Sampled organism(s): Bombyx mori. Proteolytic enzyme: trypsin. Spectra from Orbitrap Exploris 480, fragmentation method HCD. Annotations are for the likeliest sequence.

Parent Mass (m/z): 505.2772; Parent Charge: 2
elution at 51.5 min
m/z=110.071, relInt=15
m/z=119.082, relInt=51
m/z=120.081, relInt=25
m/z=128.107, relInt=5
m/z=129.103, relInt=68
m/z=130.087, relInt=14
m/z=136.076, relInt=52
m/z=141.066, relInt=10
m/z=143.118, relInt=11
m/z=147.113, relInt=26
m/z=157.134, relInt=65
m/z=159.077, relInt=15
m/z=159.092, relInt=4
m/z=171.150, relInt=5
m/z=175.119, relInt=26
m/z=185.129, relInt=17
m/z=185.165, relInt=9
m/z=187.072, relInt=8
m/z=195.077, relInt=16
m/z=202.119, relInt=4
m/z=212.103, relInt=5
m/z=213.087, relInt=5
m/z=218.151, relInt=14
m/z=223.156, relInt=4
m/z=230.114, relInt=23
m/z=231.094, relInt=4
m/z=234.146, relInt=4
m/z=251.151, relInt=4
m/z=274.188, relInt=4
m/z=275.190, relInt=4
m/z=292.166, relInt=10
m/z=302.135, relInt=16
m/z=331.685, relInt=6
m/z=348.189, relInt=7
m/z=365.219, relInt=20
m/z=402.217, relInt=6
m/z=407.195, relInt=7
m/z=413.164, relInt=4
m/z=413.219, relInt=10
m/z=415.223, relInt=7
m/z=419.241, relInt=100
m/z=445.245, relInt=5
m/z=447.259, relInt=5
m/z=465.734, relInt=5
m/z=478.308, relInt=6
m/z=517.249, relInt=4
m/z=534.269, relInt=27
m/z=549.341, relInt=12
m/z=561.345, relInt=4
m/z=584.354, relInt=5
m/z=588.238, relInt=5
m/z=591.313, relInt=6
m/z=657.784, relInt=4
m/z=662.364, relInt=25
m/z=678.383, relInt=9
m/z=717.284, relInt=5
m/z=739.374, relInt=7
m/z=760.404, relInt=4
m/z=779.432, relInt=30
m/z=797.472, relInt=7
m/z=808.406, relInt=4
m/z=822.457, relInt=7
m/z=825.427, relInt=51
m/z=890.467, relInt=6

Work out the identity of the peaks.
m/z 175.119: y1 +R
m/z 419.241: y3 +PF
m/z 534.269: y4 +D
m/z 662.364: y5 +K
m/z 331.685: y5^2
m/z 825.427: y6 +Y
m/z 413.219: y6^2
m/z 185.129: b2 +AI
m/z 348.189: b3 +Y
m/z 591.313: b5 +KD
m/z 402.217: y3-NH3
m/z 808.406: y6-NH3
m/z 157.134: a2
m/z 213.087: int DP
m/z 292.166: int YK
m/z 407.195: int YKD
m/z 120.081: imm(F)
m/z 136.076: imm(Y)

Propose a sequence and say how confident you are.
AIYKDPFR - almost certain, 99%

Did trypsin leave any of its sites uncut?
1, namely after K4.

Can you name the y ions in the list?
y1, y3, y4, y5 and y6.

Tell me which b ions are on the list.
b2, b3 and b5.

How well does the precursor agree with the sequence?
Using the theoretical m/z of 505.2769, one obtains an error of +0.6 ppm.